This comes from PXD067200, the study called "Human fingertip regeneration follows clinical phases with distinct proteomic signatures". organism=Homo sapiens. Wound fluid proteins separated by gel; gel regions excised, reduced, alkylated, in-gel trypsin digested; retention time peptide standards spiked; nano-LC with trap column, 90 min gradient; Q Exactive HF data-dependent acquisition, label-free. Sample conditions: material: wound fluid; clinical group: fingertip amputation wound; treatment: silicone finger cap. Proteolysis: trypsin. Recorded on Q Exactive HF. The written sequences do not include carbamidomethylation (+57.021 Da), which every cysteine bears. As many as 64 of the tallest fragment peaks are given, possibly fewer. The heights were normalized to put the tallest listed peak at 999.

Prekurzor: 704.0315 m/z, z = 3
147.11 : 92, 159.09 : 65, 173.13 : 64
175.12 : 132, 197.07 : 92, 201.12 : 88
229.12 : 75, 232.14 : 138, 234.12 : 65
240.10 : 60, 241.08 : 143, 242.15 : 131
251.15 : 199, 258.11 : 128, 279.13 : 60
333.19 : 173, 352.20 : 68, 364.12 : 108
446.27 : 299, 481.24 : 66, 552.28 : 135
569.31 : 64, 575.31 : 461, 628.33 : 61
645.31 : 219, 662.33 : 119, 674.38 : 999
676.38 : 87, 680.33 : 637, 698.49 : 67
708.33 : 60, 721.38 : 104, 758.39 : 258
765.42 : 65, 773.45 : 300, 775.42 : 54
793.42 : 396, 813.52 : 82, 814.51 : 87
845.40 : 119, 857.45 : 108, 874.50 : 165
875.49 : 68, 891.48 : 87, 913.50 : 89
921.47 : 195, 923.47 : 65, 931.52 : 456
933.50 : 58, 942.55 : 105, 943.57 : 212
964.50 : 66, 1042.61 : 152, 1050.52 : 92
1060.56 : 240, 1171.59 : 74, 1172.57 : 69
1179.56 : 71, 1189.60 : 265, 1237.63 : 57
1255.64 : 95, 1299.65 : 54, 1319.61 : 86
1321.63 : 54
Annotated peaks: 175.12 (y1+), 232.14 (y2+), 333.19 (y3+), 446.27 (y4+), 575.31 (y5+), 674.38 (y6+), 773.45 (y7+), 874.50 (y8+), 931.52 (y9+), 1060.56 (y10+), 1189.60 (y11+), 251.15 (b2+), 352.20 (b3+), 481.24 (b4+), 552.28 (b5+), 680.33 (b6+), 793.42 (b7+), 921.47 (b8+), 1050.52 (b9+), 1179.56 (b10+), 913.50 (y9-H2O+), 1171.59 (y11-H2O+), 1172.57 (y11-NH3+), 1299.65 (y12-H2O+), 662.33 (b6-H2O+), 775.42 (b7-H2O+), 1319.61 (b12-H2O+), 765.42 (a7+), 173.13 (int. TV-CO), 201.12 (int. TV), 229.12 (int. VE), 240.10 (int. QE-H2O), 242.15 (int. QI), 258.11 (int. QE)
Putative peptide: LHTEAQIQEEGTVVELTGR
Posterior probability: 99%
Mods: none; Formula: C89H148N26O33; Error: +1.2 ppm; Explained intensity: 69%; Bond coverage: 17 of 18; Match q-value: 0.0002; Protein match: Alpha-2-macroglobulin (A2M, P01023); Position in protein: 320-338; Organism: Homo sapiens